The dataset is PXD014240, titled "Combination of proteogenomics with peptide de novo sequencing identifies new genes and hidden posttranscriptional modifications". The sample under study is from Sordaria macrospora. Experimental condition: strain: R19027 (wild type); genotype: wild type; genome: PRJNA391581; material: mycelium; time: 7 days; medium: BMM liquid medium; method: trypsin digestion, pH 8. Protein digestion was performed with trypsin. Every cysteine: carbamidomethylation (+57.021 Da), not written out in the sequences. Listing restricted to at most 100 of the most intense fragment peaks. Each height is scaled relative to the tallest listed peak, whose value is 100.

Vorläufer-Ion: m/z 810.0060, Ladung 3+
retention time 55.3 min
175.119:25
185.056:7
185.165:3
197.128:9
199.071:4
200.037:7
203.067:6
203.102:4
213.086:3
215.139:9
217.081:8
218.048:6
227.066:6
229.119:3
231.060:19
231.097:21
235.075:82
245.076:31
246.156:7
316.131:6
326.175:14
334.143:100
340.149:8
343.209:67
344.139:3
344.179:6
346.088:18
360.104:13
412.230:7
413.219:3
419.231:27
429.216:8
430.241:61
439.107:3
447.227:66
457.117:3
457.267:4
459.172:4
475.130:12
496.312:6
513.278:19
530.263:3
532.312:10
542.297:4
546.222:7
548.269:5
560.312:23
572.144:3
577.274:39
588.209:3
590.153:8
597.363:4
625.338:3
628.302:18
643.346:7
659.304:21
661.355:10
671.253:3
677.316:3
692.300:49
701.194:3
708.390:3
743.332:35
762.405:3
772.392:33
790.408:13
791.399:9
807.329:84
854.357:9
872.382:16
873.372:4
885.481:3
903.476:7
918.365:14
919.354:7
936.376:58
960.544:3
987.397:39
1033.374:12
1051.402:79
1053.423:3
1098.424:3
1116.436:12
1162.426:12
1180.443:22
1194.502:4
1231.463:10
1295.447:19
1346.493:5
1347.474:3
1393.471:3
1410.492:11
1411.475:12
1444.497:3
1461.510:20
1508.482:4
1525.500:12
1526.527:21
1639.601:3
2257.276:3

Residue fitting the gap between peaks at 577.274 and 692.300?
That is a gap of 115.026, so it matches aspartate (D) (residue mass 115.027).

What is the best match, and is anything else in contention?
{"SM(+15.99)VILTEIDDDEDEDDM(+15.99)SPAR": "99%"}

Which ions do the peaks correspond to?
175.119  y1
246.156  y2
343.209  y3
430.241  y4
577.274  y5
692.300  y6
807.329  y7
936.376  y8
1051.402  y9
1180.443  y10
1410.492  y12
1525.500  y13
235.075  b2
334.143  b3
447.227  b4
560.312  b5
661.355  b6
790.408  b7
903.476  b8
412.230  y4-18
413.219  y4-17
513.278  y5-64
628.302  y6-64
743.332  y7-64
918.365  y8-18
919.354  y8-17
987.397  y9-64
1033.374  y9-18
1116.436  y10-64
1162.426  y10-18
1231.463  y11-64
1346.493  y12-64
1393.471  y12-17
1508.482  y13-17
316.131  b3-18
429.216  b4-18
496.312  b5-64
542.297  b5-18
597.363  b6-64
643.346  b6-18
772.392  b7-18
885.481  b8-18
419.231  a4
532.312  a5
762.405  a7
197.128  int LT-18
203.067  int DD-28
203.102  int TE-28
213.086  int TE-18
215.139  int LT
217.081  int DE-28
227.066  int DE-18
229.119  int ID
231.060  int DD
231.097  int TE
245.076  int DE
344.179  int LTE
346.088  int DDD
360.104  int DDE
457.267  int ILTE
459.172  int IDDD
475.130  int DDDE

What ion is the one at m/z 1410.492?
The peak at m/z 1410.492 belongs to y12, i.e. the last 12 residues (DDEDEDDMSPAR), charge 1+.

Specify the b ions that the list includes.
b2, b3, b4, b5, b6, b7 and b8.